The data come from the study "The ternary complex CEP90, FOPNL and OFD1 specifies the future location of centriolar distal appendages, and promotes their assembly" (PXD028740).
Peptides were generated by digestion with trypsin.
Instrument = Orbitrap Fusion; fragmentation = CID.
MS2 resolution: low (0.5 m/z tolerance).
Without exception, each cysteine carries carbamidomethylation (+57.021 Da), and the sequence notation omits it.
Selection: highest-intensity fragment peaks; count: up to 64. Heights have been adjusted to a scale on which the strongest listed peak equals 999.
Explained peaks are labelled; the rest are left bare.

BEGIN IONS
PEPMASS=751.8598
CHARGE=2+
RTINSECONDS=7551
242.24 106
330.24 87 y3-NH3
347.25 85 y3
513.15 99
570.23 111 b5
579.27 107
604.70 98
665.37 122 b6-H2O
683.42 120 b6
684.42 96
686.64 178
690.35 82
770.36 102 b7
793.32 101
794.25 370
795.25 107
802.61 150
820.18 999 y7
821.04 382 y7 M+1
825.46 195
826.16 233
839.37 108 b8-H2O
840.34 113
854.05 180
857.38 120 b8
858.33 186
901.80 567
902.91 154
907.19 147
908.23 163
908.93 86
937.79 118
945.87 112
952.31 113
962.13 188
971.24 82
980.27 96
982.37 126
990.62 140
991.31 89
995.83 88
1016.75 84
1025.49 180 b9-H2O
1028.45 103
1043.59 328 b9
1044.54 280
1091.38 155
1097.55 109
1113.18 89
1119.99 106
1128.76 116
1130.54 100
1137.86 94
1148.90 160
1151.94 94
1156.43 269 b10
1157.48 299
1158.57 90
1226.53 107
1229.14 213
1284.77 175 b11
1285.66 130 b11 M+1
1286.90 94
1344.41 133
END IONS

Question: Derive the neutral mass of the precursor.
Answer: With 1.00728 as the proton mass, (m/z − 1.00728) × 2 = 1501.705 Da.

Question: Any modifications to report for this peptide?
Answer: No modification to report.

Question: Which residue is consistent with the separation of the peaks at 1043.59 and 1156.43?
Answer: Between the peaks lies a gap of 112.84, matching leucine or isoleucine (L/I), for which the residue mass is 113.08.

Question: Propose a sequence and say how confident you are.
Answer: {"HDDTTISSWLQSL": 0.99}

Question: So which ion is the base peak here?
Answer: That peak, m/z 820.18, is y7: the last 7 residues (SSWLQSL), charge 1+.

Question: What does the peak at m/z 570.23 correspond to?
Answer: m/z 570.23 is labelled b5, which refers to the first 5 residues (HDDTT), charge 1+.

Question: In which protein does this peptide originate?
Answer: THO complex subunit 2 (THOC2, Q8NI27), residues 630 to 642.